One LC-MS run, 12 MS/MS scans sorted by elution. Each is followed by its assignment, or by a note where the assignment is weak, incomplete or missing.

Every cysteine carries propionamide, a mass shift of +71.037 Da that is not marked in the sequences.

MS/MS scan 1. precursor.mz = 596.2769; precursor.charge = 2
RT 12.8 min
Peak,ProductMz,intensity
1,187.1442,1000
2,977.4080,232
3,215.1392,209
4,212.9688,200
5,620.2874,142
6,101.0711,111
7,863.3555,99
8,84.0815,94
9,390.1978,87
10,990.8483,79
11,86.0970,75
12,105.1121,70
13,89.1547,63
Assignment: TLNDQTEN[Deamidated]QK (prob. 40%); alternatively TLNDQTENQ[Deamidated]K (prob. 25%)
These differ only in where the modification sits.
Peak identities (best match): {"a2": 187.1442, "y8": 977.4080, "b2": 215.1392, "y5": 620.2874, "immonium Q": 101.0711, "immonium K-NH3": 84.0815, "y3": 390.1978, "immonium L/I": 86.0970}

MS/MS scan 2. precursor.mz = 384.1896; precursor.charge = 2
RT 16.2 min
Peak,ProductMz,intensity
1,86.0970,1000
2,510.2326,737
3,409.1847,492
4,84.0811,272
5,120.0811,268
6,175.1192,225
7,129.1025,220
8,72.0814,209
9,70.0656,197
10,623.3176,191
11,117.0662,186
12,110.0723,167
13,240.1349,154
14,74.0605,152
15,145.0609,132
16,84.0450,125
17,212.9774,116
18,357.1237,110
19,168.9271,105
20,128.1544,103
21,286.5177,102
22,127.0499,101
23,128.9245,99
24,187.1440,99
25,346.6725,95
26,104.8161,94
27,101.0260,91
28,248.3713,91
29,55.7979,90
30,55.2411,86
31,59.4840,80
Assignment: GSLTAM[Dioxidation]R (prob. 85%)
Elemental formula: C29H54N10O12S
Mass error: +0.4 ppm
Intensity explained: 56%
Peak identities: {"immonium L/I": 86.0970, "y4": 510.2326, "y3": 409.1847, "y1": 175.1192, "y5": 623.3176, "a2": 117.0662, "b3-H2O": 240.1349, "immonium T": 74.0605, "b2": 145.0609, "b2-H2O": 127.0499, "y6-H2O²⁺": 346.6725}

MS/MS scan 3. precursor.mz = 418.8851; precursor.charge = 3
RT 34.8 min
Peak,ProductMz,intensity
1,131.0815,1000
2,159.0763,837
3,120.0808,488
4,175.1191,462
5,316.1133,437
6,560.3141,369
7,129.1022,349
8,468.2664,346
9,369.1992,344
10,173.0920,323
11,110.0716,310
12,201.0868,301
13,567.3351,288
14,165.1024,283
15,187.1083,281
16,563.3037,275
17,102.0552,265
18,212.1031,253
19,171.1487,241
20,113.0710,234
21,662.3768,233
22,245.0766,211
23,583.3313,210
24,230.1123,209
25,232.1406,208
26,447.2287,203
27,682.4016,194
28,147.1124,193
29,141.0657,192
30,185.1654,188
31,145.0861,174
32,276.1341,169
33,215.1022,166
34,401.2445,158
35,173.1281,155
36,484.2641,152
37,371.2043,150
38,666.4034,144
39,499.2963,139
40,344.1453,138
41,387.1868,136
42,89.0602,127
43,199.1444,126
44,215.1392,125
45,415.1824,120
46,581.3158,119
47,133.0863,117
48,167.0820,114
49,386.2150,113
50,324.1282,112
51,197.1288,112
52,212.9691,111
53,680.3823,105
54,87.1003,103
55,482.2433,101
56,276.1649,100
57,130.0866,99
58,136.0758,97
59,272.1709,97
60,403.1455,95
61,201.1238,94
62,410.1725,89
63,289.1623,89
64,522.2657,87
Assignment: not identified

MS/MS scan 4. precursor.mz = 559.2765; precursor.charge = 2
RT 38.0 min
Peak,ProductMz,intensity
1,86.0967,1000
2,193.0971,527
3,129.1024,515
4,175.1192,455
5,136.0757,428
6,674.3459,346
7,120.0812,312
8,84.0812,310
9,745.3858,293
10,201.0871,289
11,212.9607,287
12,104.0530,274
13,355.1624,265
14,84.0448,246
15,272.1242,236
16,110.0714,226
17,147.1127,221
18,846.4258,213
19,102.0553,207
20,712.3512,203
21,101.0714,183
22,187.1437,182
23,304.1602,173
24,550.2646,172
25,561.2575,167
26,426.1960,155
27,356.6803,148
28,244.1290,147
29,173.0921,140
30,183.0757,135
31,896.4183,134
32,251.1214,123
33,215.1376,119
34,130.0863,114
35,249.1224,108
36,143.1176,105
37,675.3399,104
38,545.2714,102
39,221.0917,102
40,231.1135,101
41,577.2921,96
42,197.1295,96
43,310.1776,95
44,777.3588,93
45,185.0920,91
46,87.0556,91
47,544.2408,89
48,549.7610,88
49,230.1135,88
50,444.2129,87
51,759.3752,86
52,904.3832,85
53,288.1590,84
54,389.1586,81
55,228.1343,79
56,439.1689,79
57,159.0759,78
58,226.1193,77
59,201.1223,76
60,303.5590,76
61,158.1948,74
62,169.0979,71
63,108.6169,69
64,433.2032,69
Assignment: [Formyl]-TAATALQEER (prob. 85%)
Elemental formula: C45H76N14O19
Mass error: -2.4 ppm
Intensity explained: 44%
Peak identities: {"immonium L/I": 86.0967, "y1": 175.1192, "y5": 674.3459, "y6": 745.3858, "b2": 201.0871, "b4-H2O": 355.1624, "immonium E-H2O": 84.0448, "b3": 272.1242, "y7": 846.4258, "a1": 102.0553, "immonium Q": 101.0714, "y2": 304.1602, "precursor-H2O²⁺": 550.2646, "y4": 561.2575, "b5-H2O": 426.1960, "a3": 244.1290, "a2": 173.0921, "b2-H2O": 183.0757, "y4-NH3": 544.2408, "b5": 444.2129, "y3": 433.2032}

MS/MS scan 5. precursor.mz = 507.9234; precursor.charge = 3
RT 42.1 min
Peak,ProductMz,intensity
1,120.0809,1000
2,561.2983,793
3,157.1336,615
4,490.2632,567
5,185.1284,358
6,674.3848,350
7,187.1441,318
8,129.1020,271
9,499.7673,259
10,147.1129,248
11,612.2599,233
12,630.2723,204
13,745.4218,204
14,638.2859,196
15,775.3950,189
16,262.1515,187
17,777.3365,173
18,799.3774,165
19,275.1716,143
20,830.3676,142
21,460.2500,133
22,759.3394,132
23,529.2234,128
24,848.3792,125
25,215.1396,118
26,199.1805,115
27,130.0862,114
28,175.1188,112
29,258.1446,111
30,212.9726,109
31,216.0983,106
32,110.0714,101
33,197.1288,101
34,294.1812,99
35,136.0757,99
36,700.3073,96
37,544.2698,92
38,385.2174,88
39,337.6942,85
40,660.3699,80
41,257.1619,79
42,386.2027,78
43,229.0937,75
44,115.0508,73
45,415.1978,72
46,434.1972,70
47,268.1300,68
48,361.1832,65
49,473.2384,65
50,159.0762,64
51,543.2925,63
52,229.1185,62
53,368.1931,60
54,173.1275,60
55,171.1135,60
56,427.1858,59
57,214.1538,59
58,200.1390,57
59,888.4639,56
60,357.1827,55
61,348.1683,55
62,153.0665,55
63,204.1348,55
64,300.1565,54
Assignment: [Formyl]-EKQDTFALASQQK (prob. 90%)
Elemental formula: C65H104N18O24
Mass error: +0.8 ppm
Intensity explained: 65%
Peak identities: {"immonium F": 120.0809, "y5": 561.2983, "int AL-CO": 157.1336, "y4": 490.2632, "int AL": 185.1284, "y6": 674.3848, "y1-H2O": 129.1020, "y1": 147.1129, "b5-H2O": 612.2599, "b5": 630.2723, "y7": 745.4218, "b6": 777.3365, "y2": 275.1716, "b7-H2O": 830.3676, "b6-H2O": 759.3394, "b4": 529.2234, "b7": 848.3792, "y1-NH3": 130.0862, "a2": 258.1446, "int SQ": 216.0983, "y5-NH3": 544.2698, "y3-H2O": 385.2174, "y6²⁺": 337.6942, "y2-H2O": 257.1619, "a3": 386.2027, "b2-H2O": 268.1300, "y4-NH3": 473.2384, "int AS": 159.0762, "y5-H2O": 543.2925}

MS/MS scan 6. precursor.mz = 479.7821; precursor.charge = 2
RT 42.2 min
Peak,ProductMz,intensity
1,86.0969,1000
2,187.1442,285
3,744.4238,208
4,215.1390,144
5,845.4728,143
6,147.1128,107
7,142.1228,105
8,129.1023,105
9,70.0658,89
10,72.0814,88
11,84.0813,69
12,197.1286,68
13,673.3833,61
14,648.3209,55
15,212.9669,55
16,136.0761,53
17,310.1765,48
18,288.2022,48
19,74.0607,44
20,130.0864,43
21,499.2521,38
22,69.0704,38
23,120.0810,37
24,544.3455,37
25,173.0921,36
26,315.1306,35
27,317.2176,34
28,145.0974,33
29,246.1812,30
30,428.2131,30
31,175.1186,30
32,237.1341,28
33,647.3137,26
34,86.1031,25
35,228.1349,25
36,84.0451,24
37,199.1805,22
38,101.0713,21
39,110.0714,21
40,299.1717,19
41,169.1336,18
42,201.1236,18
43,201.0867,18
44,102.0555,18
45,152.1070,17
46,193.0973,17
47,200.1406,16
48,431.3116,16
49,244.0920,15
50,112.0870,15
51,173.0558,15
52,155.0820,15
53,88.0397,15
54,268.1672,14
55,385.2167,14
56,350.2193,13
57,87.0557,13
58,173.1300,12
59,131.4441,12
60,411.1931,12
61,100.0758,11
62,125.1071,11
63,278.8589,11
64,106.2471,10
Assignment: ITAENLAVK (prob. 99%)
Elemental formula: C42H75N11O14
Mass error: +0.2 ppm
Intensity explained: 74%
Specificity: one end was not made by the enzyme
Peak identities: {"immonium L/I": 86.0969, "a2": 187.1442, "y7": 744.4238, "b2": 215.1390, "y8": 845.4728, "y1": 147.1128, "y1-H2O": 129.1023, "immonium V": 72.0814, "immonium K-NH3": 84.0813, "b2-H2O": 197.1286, "y6": 673.3833, "immonium T": 74.0607, "y1-NH3": 130.0864, "y5": 544.3455, "int TA": 173.0921, "int AEN": 315.1306, "y3": 317.2176, "int TA-CO": 145.0974, "y2": 246.1812, "int AENL": 428.2131, "int NL": 228.1349, "immonium E-H2O": 84.0451, "int NLA": 299.1717, "int AE": 201.0867, "immonium E": 102.0555, "int NL-CO": 200.1406, "int EN": 244.0920, "int TA-H2O": 155.0820, "b3-H2O": 268.1672, "immonium N": 87.0557}

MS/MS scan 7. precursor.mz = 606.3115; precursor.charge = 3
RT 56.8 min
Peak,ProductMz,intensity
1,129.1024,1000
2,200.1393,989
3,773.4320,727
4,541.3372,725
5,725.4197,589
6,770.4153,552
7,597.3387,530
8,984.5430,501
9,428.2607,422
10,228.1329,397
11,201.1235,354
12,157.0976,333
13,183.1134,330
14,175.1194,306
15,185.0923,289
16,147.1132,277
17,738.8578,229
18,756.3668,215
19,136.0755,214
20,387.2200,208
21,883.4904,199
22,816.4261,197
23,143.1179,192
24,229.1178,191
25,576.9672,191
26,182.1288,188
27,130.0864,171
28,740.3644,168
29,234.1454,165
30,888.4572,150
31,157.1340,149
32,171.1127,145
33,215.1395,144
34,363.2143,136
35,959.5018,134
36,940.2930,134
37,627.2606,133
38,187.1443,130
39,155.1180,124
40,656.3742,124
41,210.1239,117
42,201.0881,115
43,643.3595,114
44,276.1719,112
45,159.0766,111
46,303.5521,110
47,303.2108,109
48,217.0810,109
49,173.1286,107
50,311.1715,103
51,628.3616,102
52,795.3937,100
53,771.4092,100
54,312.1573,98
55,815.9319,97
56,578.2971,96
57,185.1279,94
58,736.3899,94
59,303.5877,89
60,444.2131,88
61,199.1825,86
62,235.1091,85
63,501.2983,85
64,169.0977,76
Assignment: SPSEEGLDFKPSPPLSK picked at isotope +2 (prob. 90%)
Elemental formula: C81H127N19O28
Intensity explained: 28%
Peak identities: {"y1-H2O": 129.1024, "y5": 541.3372, "y7": 725.4197, "a2": 157.0976, "b2": 185.0923, "y1": 147.1132, "y15²⁺ M+1": 816.4261, "y1-NH3": 130.0864, "y2": 234.1454, "y7²⁺": 363.2143, "y12²⁺": 643.3595, "y6": 628.3616, "y15²⁺": 815.9319}

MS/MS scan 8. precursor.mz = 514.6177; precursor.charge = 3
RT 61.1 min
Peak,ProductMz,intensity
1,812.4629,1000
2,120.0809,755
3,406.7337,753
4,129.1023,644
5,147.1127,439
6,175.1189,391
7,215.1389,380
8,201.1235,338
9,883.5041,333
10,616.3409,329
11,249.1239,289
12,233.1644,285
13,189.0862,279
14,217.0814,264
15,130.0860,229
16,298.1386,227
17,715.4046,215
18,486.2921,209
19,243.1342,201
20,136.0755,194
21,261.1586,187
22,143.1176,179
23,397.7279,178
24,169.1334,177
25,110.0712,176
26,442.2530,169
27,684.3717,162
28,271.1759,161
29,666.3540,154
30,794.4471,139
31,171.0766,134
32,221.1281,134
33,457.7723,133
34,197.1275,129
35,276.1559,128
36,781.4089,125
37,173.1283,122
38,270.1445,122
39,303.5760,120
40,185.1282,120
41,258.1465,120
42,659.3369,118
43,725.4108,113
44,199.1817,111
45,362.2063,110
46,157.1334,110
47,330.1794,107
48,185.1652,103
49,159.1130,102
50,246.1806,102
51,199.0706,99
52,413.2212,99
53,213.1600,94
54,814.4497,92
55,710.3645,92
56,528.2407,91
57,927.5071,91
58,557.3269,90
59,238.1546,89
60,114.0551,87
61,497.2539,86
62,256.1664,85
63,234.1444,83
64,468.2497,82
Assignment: SEVT[Dehydrated]FLAPVTRPDK (prob. 65%); alternatively SE[Dehydrated]VTFLAPVTRPDK (prob. 10%); alternatively S[Dehydrated]EVTFLAPVTRPDK (prob. 10%)
These differ only in where the modification sits.
Peak identities (best match): {"y7": 812.4629, "immonium F": 120.0809, "y7²⁺": 406.7337, "y1-H2O": 129.1023, "y1": 147.1127, "int VT": 201.1235, "y8": 883.5041, "y5": 616.3409, "int FL-CO": 233.1644, "a2": 189.0862, "b2": 217.0814, "y1-NH3": 130.0860, "b3-H2O": 298.1386, "y6": 715.4046, "int FL": 261.1586, "y7-H2O²⁺": 397.7279, "int PV-CO": 169.1334, "y8²⁺": 442.2530, "int PVTRPD": 666.3540, "y7-H2O": 794.4471, "int PV": 197.1275, "int VT-CO": 173.1283, "int LA": 185.1282, "y4²⁺": 258.1465, "b6": 659.3369, "int LA-CO": 157.1334, "int VT[Dehydrated]F": 330.1794, "b2-H2O": 199.0706, "b5-H2O": 528.2407}

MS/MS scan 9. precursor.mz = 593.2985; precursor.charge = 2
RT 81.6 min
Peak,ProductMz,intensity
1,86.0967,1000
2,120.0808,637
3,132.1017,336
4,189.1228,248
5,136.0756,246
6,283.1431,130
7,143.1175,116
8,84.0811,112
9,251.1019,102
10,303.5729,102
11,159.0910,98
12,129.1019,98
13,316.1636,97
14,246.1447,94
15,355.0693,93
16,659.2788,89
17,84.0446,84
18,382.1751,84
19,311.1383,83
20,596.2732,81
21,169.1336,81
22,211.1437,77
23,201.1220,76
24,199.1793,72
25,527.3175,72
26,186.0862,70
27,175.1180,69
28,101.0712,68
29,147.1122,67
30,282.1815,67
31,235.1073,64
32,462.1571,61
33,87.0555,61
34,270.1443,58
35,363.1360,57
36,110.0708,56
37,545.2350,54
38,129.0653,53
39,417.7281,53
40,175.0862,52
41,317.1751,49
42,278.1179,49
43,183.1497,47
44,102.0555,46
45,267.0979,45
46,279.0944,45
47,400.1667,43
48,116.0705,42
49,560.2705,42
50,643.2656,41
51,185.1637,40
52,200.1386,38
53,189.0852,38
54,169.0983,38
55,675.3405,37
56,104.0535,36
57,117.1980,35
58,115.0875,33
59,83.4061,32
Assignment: FYAYNPLAGGL (prob. 99%)
Elemental formula: C58H80N12O15
Mass error: -3.5 ppm
Intensity explained: 60%
Specificity: one end was not made by the enzyme
Peak identities: {"immonium L/I": 86.0967, "immonium F": 120.0808, "y1": 132.1017, "y2": 189.1228, "immonium Y": 136.0756, "a2": 283.1431, "y3": 246.1447, "b5": 659.2788, "b3": 382.1751, "b2": 311.1383, "int PL": 211.1437, "y6": 527.3175, "int AGG": 186.0862, "int AG-CO": 101.0712, "int PLA": 282.1815, "int YA": 235.1073, "immonium N": 87.0555, "b4": 545.2350, "int AG": 129.0653, "int PL-CO": 183.1497}

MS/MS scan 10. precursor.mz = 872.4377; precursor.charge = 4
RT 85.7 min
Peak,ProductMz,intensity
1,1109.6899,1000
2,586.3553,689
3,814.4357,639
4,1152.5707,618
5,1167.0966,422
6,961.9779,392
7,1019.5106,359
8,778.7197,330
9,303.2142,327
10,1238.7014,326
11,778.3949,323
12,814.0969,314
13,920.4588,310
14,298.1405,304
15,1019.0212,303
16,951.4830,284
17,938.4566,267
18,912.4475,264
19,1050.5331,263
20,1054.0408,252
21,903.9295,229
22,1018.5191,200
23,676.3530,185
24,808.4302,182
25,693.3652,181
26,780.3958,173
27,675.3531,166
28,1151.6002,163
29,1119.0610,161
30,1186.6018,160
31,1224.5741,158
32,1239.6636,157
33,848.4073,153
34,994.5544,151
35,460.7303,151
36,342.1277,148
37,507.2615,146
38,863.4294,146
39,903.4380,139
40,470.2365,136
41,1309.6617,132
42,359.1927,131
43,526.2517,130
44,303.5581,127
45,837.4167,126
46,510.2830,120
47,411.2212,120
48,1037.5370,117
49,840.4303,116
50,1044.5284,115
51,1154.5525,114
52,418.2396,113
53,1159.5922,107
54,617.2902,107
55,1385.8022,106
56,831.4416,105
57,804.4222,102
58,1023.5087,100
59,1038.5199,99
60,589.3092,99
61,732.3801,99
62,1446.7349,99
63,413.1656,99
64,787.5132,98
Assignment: AGGAHLSVSGTVDPEALVQEEQASTVFQSEQGKK picked at isotope +2 (prob. 99%)
Elemental formula: C148H238N42O55
Intensity explained: 52%
Peak identities: {"b13": 1152.5707, "y21²⁺": 1167.0966, "y17²⁺": 961.9779, "b12-H2O": 1019.5106, "y21³⁺": 778.3949, "b11-H2O": 920.4588, "int PEA": 298.1405, "y18²⁺ M+1": 1019.0212, "y8": 951.4830, "b11": 938.4566, "y16²⁺": 912.4475, "y19²⁺": 1054.0408, "y16-NH3²⁺": 903.9295, "y18²⁺": 1018.5191, "y6": 676.3530, "b8": 693.3652, "b9": 780.3958, "b8-H2O": 675.3531, "y10": 1151.6002, "y22²⁺": 1224.5741, "y15²⁺": 848.4073, "b11-H2O²⁺": 460.7303, "int DPE": 342.1277, "b6": 507.2615, "y16-H2O²⁺": 903.4380, "y12": 1309.6617, "int ASTV": 359.1927, "b10": 837.4167, "int PEAL": 411.2212, "b12": 1037.5370, "b18²⁺": 831.4416, "y7": 804.4222, "int DPEA": 413.1656}

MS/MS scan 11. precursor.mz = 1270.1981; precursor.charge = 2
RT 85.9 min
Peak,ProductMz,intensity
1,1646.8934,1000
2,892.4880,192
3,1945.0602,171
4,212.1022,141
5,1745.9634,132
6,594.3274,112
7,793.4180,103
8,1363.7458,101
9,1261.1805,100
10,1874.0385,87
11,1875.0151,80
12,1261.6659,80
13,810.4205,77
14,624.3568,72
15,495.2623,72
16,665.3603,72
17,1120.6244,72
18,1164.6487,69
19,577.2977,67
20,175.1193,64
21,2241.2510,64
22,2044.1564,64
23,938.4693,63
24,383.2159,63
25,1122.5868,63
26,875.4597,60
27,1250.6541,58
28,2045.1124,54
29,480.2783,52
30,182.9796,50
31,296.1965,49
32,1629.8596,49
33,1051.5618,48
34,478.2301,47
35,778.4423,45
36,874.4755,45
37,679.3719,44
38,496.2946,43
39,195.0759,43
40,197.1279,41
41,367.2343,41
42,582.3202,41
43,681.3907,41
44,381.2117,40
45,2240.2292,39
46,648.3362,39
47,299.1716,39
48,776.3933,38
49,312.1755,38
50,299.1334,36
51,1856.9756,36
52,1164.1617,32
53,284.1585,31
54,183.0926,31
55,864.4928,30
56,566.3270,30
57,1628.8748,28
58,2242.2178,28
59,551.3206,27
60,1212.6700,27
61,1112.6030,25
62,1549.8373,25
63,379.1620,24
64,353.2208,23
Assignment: NPSPVVAQVPSVLQALQGEGALAHR picked at isotope +1 (prob. 99%)
Elemental formula: C111H184N34O34
Intensity explained: 87%
Peak identities: {"y16": 1646.8934, "b9": 892.4880, "y19": 1945.0602, "b2": 212.1022, "y17": 1745.9634, "b6": 594.3274, "b8": 793.4180, "y13": 1363.7458, "precursor-NH3²⁺": 1261.1805, "y18": 1874.0385, "y8": 810.4205, "y6": 624.3568, "b5": 495.2623, "b7": 665.3603, "y22²⁺": 1120.6244, "b6-NH3": 577.2977, "y1": 175.1193, "y22 M+1": 2241.2510, "y20": 2044.1564, "y9": 938.4693, "y3": 383.2159, "y11": 1122.5868, "b9-NH3": 875.4597, "y12": 1250.6541, "int PSPVV": 480.2783, "int PVV": 296.1965, "y16-NH3": 1629.8596, "y10": 1051.5618, "b5-NH3": 478.2301, "b9-H2O": 874.4755, "y4": 496.2946, "b2-NH3": 195.0759, "int PV": 197.1279, "int PVVA": 367.2343, "int PSPV": 381.2117, "y22": 2240.2292, "b7-NH3": 648.3362, "int VAQ": 299.1716, "b8-NH3": 776.3933, "y2": 312.1755, "b3": 299.1334, "y18-NH3": 1856.9756, "y23²⁺": 1164.1617, "int SPV": 284.1585, "y17-H2O²⁺": 864.4928, "a6": 566.3270, "y16-H2O": 1628.8748, "int PSPVVA": 551.3206, "y24²⁺": 1212.6700, "y15": 1549.8373, "b4-NH3": 379.1620}

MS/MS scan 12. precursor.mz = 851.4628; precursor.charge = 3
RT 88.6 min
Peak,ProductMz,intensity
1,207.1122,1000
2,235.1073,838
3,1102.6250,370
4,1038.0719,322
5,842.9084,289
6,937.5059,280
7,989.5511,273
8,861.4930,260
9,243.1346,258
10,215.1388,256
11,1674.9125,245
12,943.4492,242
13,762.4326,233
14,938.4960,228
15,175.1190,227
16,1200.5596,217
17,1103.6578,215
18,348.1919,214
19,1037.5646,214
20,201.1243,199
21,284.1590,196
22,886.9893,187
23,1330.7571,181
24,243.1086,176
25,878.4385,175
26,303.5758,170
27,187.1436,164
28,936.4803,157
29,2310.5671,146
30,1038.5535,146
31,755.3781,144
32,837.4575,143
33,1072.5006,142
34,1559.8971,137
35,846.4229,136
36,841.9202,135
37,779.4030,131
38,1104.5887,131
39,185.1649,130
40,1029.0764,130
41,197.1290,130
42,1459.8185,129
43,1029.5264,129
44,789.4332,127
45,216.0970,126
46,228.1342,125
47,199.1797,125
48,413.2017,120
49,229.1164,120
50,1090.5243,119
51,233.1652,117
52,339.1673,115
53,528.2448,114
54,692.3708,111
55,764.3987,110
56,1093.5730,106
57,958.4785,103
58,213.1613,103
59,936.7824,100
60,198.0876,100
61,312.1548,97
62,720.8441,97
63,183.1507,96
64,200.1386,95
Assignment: SFLESLTVNTENLLQVETTGKVK picked at isotope +2 (prob. 90%)
Elemental formula: C112H188N28O39
Intensity explained: 38%
Peak identities: {"a2": 207.1122, "b2": 235.1073, "y10": 1102.6250, "y19²⁺ M+1": 1038.0719, "y17²⁺": 937.5059, "y9": 989.5511, "y8": 861.4930, "y7": 762.4326, "b3": 348.1919, "y19²⁺": 1037.5646, "y16²⁺": 886.9893, "y15²⁺": 837.4575, "y19-NH3²⁺": 1029.0764, "y20-NH3²⁺": 1093.5730}

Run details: Material from Bos taurus was analysed. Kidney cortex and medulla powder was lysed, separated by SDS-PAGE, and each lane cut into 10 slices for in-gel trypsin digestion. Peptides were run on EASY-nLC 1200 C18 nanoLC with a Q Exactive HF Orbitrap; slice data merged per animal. Recorded for this sample: strain: German Holstein; material: kidney cortex and medulla; medium: total mixed ration, 15% crude protein. The proteins had been digested by trypsin. Tandem mass spectra were obtained on Q Exactive HF.